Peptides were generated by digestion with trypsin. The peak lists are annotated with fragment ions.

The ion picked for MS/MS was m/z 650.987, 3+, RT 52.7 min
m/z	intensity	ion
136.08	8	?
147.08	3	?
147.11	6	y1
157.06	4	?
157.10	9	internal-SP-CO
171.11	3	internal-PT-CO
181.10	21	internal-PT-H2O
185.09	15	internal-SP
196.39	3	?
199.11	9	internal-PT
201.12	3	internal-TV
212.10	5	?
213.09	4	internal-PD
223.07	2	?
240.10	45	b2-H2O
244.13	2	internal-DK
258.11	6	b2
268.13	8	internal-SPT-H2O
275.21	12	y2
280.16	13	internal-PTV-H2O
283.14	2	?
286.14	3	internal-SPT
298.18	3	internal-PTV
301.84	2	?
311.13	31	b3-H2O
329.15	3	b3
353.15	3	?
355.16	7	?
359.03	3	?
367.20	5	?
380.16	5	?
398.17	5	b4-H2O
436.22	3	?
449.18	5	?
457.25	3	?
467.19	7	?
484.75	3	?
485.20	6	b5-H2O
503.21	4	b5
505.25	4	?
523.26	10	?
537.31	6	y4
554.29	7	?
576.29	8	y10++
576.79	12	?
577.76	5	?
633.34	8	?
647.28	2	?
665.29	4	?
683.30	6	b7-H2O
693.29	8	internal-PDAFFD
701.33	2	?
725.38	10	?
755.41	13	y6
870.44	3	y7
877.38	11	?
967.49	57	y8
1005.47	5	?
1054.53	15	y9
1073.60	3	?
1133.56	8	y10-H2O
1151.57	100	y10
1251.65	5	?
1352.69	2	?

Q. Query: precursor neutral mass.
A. Take the m/z, subtract 1.00728, multiply what remains by 3, and you get 1949.939 Da.

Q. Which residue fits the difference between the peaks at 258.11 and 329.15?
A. The gap amounts to 71.04; the matching residue is alanine (A) at residue mass 71.04.

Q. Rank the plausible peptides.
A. EQASSPTVPSPDAFFDKK
Estimated confidence: almost certain
Close rivals: nothing close

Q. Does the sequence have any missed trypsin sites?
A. The chain stayed uncut after K17, which makes 1.

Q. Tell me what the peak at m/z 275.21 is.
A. m/z 275.21 is labelled y2, which refers to the last 2 residues (KK), charge 1+.

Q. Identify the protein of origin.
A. non-specific serine/threonine protein kinase (SMACR_05389, A0A8S8ZMU8), residues 228 to 245.